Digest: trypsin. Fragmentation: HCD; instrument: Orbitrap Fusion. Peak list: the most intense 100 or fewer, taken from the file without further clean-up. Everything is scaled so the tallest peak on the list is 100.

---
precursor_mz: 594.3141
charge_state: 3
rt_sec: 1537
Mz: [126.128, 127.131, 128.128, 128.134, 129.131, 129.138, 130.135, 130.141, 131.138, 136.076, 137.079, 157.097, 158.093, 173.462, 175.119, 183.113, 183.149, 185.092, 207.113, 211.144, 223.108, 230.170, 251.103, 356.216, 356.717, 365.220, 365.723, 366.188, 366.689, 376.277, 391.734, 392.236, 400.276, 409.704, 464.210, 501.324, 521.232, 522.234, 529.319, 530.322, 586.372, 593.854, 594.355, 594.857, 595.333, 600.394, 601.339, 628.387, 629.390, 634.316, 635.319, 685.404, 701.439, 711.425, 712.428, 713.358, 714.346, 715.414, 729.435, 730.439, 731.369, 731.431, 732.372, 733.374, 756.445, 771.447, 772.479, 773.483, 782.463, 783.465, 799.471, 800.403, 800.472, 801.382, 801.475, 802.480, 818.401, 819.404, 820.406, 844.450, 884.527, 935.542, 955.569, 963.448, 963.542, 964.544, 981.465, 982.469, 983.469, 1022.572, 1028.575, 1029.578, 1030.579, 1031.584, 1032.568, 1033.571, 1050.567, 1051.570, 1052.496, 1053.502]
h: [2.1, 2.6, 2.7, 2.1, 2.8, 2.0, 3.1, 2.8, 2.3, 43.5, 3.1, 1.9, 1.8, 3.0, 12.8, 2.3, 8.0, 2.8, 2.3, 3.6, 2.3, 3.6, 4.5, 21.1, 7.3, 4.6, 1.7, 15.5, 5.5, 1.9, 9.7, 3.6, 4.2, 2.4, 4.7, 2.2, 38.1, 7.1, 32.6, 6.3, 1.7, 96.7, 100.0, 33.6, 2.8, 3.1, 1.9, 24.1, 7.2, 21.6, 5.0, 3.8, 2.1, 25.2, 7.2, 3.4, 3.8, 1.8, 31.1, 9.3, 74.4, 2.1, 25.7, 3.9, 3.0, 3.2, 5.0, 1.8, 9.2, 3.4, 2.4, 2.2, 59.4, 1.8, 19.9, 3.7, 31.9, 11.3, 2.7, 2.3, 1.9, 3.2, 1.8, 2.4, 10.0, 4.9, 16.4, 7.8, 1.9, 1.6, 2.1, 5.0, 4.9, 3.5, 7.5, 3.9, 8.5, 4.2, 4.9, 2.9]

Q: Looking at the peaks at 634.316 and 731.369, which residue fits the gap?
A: The residue matching the gap of 97.053 is proline (P), residue mass 97.053.

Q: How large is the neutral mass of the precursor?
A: Mass (neutral) 1779.920 Da, computed as (m/z − 1.00728) × 3.

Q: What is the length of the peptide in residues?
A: Peptide length = 15 residues.

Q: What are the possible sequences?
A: [TMT6plex]-GLEVTAYSPLGSSDR 0.99

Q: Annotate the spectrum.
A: 731.37 y7, 800.47 b6, 136.08 imm Y, 521.23 y5, 529.32 b3, 818.40 y8, 729.44 b5, 732.37 y7 isotope, 711.43 b5-H2O, 628.39 b4, 634.32 y6, 801.48 b6 isotope, 981.47 y9, 366.19 y7^2, 175.12 y1, 819.40 y8 isotope, 963.54 b7, 730.44 b5 isotope, 782.46 b6-H2O, 1050.57 b8, 183.15 int PL-CO, 982.47 y9 isotope, 712.43 b5-H2O isotope, 629.39 b4 isotope, 522.23 y5 isotope, 530.32 b3 isotope, 366.69 y7^2 isotope, 635.32 y6 isotope, 772.48 a6, 1052.50 y10, 964.54 b7 isotope, 464.21 y4, 251.10 int YS, 1051.57 b8 isotope, 400.28 b2, 733.37 y7 2nd isotope, 714.35 y7-NH3, 802.48 b6 2nd isotope, 230.17 cleaved tag, 211.14 int PL, 713.36 y7-H2O, 783.47 b6-H2O isotope, 935.54 a7, 137.08 imm Y isotope, 600.39 a4, 130.14 reporter, 1053.50 y10 isotope, 185.09 int SP, 129.13 reporter, 130.14 reporter, 128.13 reporter, 820.41 y8 2nd isotope, 127.13 reporter, 409.70 y8^2, 963.45 y9-H2O, 131.14 reporter, 223.11 int YS-CO, 501.32 a3, 126.13 reporter, 128.13 reporter, 701.44 a5, 129.14 reporter, 157.10 int SP-CO, 983.47 y9 2nd isotope, 158.09 y1-NH3, 773.48 a6 isotope, 801.38 y8-NH3, 1022.57 a8
Further peaks fit a co-eluting peptide: [TMT6plex]-LEELGLAGR [z=2] - 586.37 y6, 601.34 b3, 715.41 y7, 771.45 b5, 844.45 y8, 884.53 b6, 955.57 b7